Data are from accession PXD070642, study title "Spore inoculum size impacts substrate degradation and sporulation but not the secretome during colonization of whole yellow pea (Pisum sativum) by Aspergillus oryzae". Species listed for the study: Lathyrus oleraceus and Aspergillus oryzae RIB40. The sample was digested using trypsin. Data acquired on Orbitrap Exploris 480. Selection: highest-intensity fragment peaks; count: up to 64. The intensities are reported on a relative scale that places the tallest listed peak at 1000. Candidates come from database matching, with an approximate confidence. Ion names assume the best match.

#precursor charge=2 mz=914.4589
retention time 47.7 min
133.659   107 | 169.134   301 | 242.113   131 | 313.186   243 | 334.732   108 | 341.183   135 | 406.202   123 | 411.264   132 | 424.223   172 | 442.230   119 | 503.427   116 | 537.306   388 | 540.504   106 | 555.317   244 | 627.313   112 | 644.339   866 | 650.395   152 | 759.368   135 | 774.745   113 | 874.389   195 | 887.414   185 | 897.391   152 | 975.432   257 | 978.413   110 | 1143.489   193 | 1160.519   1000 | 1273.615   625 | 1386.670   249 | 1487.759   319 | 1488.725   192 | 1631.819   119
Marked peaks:
- 644.339: y6
- 759.368: y7
- 874.389: y8
- 975.432: y9
- 1160.519: y11
- 1273.615: y12
- 1386.670: y13
- 1487.759: y14
- 242.113: b3
- 341.183: b4
- 442.230: b5
- 555.317: b6
- 627.313: y6-NH3
- 1143.489: y11-NH3
- 424.223: b5-H2O
- 537.306: b6-H2O
- 650.395: b7-H2O
- 313.186: a4
- 411.264: int(PVTL)
Match: SGPVTLLGQTDDPNNATK (99%)
Molecular formula: C76H126N22O30
Calculated monoisotopic mass: 1826.9010 Da
Intensity explained: 77%
Bonds covered: 9 of 17
Protein: pectinesterase (AO090020000404, Q2U4C1)
Position in protein: 84-101
Measured neutral mass: 1826.903 Da
Order taken from the database: S1-P3, G8-Q9, P13-K18